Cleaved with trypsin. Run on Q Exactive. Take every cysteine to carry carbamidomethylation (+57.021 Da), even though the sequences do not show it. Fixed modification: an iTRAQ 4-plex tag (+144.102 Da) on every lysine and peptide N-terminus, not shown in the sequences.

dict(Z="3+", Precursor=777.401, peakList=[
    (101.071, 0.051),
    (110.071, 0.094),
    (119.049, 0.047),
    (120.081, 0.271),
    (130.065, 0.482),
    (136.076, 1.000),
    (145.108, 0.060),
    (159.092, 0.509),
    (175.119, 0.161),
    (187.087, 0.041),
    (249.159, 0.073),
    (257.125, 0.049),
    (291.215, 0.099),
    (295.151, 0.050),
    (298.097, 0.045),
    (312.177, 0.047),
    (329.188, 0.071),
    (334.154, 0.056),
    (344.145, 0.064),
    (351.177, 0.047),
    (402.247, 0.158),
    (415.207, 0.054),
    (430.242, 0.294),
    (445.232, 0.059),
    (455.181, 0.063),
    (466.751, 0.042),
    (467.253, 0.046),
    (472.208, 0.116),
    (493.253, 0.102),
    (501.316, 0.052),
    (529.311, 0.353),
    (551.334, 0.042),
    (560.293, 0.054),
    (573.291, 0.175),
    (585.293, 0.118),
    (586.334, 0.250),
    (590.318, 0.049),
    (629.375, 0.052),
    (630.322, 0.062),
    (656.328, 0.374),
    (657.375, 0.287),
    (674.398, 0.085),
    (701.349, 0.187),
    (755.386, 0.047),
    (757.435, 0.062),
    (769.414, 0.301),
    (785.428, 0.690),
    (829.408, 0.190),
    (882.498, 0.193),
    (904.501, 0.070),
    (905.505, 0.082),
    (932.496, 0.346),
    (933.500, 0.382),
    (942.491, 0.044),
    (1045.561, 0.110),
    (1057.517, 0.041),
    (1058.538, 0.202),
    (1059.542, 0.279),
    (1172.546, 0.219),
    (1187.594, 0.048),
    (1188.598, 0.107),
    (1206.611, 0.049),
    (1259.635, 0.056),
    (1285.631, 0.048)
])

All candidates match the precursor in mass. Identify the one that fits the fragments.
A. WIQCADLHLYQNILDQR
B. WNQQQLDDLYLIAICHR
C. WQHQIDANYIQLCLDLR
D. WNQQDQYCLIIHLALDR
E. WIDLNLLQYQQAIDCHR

B: WNQQQLDDLYLIAICHR. Totals of matched b and y ions: 1 for A, 16 for B, 1 for C, 4 for D and 3 for E.

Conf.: secure
Explained peaks: 101.071 = imm. Q; 110.071 = imm. H; 136.076 = imm. Y; 145.108 = whole tag; 159.092 = imm. W; 175.119 = y1; 257.125 = internal-QQ; 295.151 = y2-NH3; 298.097 = internal-CH; 312.177 = y2; 344.145 = internal-LDD; 445.232 = b2; 455.181 = y3-NH3; 472.208 = y3; 573.291 = b3; 585.293 = y4; 656.328 = y5; 701.349 = b4; 769.414 = y6; 829.408 = b5; 882.498 = y7; 942.491 = b6; 1045.561 = y8; 1057.517 = b7; 1172.546 = b8; 1285.631 = b9